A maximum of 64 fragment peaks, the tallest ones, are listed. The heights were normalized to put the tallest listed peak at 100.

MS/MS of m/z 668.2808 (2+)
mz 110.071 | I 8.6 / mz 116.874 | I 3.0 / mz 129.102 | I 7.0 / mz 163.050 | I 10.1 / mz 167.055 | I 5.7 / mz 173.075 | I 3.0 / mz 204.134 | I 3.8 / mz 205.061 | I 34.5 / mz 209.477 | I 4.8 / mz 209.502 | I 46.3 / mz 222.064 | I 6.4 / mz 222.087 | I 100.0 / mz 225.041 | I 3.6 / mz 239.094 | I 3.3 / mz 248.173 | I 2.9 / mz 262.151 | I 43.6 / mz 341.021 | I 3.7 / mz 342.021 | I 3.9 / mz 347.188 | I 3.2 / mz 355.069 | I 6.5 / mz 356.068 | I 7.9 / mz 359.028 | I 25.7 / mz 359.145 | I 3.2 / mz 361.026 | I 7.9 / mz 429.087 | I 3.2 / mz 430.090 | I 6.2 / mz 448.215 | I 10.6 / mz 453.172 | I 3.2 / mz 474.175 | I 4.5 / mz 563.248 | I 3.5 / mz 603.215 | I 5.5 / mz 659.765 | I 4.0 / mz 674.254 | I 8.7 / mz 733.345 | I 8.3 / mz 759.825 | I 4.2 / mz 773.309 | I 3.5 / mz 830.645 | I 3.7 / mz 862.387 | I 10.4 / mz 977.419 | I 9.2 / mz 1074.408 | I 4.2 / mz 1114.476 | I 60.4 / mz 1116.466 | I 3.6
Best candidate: not identified

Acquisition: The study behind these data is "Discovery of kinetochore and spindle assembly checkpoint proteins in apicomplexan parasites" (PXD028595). Sample source (organism): Plasmodium berghei anka. Sample details: strain: ANKA; extract: immunoprecipitation (on-bead digest). Spectrometer: Q Exactive HF.